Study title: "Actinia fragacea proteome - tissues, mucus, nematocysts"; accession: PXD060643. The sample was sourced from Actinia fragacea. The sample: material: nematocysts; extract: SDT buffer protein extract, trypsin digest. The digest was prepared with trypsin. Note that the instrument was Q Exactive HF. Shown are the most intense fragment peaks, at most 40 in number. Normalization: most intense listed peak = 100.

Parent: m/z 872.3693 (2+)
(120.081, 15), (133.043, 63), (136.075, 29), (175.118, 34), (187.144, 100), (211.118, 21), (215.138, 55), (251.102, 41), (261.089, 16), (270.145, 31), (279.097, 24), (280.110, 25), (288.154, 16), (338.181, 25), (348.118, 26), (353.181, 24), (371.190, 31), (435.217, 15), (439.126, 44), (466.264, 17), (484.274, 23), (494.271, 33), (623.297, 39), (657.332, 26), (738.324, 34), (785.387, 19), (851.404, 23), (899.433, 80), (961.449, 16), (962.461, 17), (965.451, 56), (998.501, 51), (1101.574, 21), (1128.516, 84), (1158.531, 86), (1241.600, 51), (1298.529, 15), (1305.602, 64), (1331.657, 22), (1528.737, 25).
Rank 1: DYC[+57.0215]FC[+57.0215]VNQYGVYR
Estimated probability: 0.99
PTMs: carbamidomethylation on C3 and carbamidomethylation on C5; Monoisotopic mass: 1742.7181 Da; Mass error: +3.4 ppm; Explained intensity: 45%; Backbone bonds with an ion: 10 of 12; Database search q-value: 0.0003; Protein: Uncharacterized protein LOC116307005 (LOC116307005, A0A6P8J4T9); Protein positions: 1846-1858; Neutral mass: 1742.724 Da; Residues whose order the peaks leave open: D1-Y2, G10-V11
Peak labels:
(120.081, 15) <immonium F>, (133.043, 63) <immonium C(cam)>, (136.075, 29) <immonium Y>, (175.118, 34) <y1>, (187.144, 100) <?>, (211.118, 21) <?>, (215.138, 55) <?>, (251.102, 41) <a2>, (261.089, 16) <b2-H2O>, (270.145, 31) <?>, (279.097, 24) <b2>, (280.110, 25) <?>, (288.154, 16) <?>, (338.181, 25) <y2>, (348.118, 26) <?>, (353.181, 24) <?>, (371.190, 31) <?>, (435.217, 15) <?>, (439.126, 44) <b3>, (466.264, 17) <?>, (484.274, 23) <?>, (494.271, 33) <y4>, (623.297, 39) <?>, (657.332, 26) <y5>, (738.324, 34) <?>, (785.387, 19) <y6>, (851.404, 23) <?>, (899.433, 80) <y7>, (961.449, 16) <?>, (962.461, 17) <?>, (965.451, 56) <?>, (998.501, 51) <y8>, (1101.574, 21) <?>, (1128.516, 84) <?>, (1158.531, 86) <y9>, (1241.600, 51) <?>, (1298.529, 15) <?>, (1305.602, 64) <y10>, (1331.657, 22) <?>, (1528.737, 25) <?>.